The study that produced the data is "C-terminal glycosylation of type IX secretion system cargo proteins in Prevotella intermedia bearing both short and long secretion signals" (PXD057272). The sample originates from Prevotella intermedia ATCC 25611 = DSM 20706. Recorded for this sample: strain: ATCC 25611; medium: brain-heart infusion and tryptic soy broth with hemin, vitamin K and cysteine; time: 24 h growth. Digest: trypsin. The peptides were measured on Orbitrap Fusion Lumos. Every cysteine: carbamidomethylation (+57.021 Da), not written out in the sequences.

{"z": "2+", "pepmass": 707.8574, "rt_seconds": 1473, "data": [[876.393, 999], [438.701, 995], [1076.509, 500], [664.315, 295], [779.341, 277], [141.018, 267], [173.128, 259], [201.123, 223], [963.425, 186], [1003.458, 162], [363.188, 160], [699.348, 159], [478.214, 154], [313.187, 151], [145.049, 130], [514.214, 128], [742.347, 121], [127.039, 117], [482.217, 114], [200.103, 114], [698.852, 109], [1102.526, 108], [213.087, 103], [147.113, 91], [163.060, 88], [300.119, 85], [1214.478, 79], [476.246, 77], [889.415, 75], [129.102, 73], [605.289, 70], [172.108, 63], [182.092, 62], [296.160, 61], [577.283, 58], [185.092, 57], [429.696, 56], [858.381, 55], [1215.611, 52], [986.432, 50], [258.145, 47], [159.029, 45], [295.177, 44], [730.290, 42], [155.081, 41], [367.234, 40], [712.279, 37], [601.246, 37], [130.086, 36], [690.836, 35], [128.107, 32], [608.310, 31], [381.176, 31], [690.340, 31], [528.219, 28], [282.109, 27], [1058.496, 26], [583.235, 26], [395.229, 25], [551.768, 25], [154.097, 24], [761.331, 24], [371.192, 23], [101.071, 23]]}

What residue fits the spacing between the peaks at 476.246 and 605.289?
With a residue mass of 129.043, glutamate (E) matches the gap of 129.043.

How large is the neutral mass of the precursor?
1413.700 Da, obtained as 2 × (m/z − 1.00728).

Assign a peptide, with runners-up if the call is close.
QALVNFHESNQK (99%)

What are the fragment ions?
mz,ion
1003.46,y8
699.35,parent-NH3++
313.19,b3
742.35,y6
200.10,b2
698.85,parent-H2O++
1102.53,y9
147.11,y1
476.25,y4
889.42,y7
129.10,y1-H2O
605.29,y5
172.11,a2
182.09,b2-H2O
296.16,b3-NH3
1215.61,y10
986.43,y8-NH3
258.15,y2-NH3
295.18,b3-H2O
130.09,y1-NH3
608.31,y10++
528.22,internal NFHE
395.23,b4-NH3
551.77,y9++
101.07,a1

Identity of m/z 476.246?
The signal at m/z 476.246 is annotated y4: the last 4 residues (SNQK), charge 1+.

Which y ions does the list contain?
y1, y4, y5, y6, y7, y8, y9 and y10.

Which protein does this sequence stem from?
Uncharacterized protein (CUB97_09340, A0A2M8MB08), residues 828 to 839.

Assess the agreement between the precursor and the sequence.
The theoretical value, m/z 707.8573, yields a relative error of +0.1 ppm.